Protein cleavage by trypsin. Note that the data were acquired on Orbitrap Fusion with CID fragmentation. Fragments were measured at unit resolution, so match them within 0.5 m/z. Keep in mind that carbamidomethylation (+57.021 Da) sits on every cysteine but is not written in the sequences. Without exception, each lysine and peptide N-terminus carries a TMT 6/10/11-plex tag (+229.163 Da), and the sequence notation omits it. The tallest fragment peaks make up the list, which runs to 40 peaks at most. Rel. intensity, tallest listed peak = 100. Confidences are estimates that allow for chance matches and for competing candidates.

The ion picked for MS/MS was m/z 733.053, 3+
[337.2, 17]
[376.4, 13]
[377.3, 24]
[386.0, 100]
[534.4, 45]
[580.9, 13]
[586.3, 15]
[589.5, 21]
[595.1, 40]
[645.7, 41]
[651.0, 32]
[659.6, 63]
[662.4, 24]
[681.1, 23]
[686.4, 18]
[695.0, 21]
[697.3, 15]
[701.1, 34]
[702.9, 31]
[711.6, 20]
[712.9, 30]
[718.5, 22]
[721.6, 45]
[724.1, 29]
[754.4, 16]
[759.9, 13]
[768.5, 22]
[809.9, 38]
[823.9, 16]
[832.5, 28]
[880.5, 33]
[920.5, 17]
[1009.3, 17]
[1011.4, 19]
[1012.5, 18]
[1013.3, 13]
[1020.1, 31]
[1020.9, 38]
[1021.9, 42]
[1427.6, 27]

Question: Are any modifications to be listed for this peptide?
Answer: No, nothing to report.

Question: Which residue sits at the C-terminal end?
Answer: Lysine, i.e. K.

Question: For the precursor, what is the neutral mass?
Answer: It comes to 2196.137 Da, via (m/z − 1.00728) × 3.

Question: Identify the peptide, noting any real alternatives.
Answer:
1) RRLDECEEAFQGTK: 0.99

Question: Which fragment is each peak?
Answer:
376.4: y1 +K
534.4: y3 +GT
662.4: y4 +Q
880.5: y6 +AF
1009.3: y7 +E
1427.6: y10 +ECE
386.0: b4 2+
595.1: b7 2+ +ECE
659.6: b8 2+ +E
695.0: b9 2+ +A
768.5: b10 2+ +F
832.5: b11 2+ +Q

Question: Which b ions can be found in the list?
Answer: b4, b7, b8, b9, b10 and b11.